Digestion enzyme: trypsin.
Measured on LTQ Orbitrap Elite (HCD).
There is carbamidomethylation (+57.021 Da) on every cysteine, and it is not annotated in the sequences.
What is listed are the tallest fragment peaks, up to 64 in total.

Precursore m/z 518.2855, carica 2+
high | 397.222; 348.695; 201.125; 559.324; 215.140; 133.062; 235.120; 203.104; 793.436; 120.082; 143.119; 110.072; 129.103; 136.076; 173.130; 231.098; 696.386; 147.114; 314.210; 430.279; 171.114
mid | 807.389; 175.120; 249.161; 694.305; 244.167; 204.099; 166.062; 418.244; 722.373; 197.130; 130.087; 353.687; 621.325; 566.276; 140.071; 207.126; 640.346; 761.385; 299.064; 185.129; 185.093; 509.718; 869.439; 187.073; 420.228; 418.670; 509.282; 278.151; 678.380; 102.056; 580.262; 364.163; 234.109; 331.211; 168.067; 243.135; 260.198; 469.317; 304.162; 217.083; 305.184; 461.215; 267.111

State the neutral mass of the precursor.
The expression (m/z − 1.00728) × 2 evaluates to 1034.556 Da.

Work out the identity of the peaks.
y1 (175.120) | y3 (331.211) | y4 (430.279) | y5 (559.324) | y6 (696.386) | y6²⁺ (348.695) | y7 (793.436) | y7²⁺ (397.222) | b2 (243.135) | a1 (102.056) | a2 (215.140) | parent-H2O²⁺ (509.282) | int PHE (364.163) | H immonium (110.072)

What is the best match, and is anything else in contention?
ELPHEVVGR
Estimated probability: 99%

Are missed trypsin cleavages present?
No.

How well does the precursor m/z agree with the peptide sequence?
The calculated m/z is 518.2827, so the error is +5.4 ppm.

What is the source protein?
Bifunctional protein GAL10 (GAL10, A0A1D8PCN0), residues 294 to 302.